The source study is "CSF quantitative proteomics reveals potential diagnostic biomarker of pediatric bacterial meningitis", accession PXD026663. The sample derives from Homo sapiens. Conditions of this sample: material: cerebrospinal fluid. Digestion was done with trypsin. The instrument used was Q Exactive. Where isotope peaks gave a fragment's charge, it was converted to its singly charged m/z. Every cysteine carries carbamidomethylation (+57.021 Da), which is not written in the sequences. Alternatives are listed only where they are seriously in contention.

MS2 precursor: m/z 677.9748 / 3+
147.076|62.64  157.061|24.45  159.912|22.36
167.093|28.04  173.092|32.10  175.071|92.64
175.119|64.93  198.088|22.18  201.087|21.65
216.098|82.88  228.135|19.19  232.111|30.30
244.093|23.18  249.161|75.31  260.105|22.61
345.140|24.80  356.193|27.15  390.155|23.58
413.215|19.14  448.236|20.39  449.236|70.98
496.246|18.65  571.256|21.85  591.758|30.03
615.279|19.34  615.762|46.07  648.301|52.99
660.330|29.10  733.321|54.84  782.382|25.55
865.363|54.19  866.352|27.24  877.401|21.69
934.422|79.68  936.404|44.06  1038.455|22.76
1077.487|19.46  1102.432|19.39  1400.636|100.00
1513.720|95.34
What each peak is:
ion	m/z
a2	147.076
b2-18	157.061
b2	175.071
b3-18	244.093
SQE internal	345.140
y3	356.193
y4	413.215
y6	615.279
y11^2+	615.762
y16-17^2+	877.401
y10	1102.432
y13	1400.636
y14	1513.720
Best match: SSSQELGLKDQEDSDGHLS (confident, 99%)
Mods: none; Chemical formula: C81H130N24O37; Calculated mass: 2030.9029 Da; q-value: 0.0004; Protein match: SPARC-like protein 1 (SPARCL1, Q14515); Termini: one end was not made by the enzyme; Order not fixed by the main ion series: S3-E5, G7-L8, D10-D13, S14-D15, H17-S19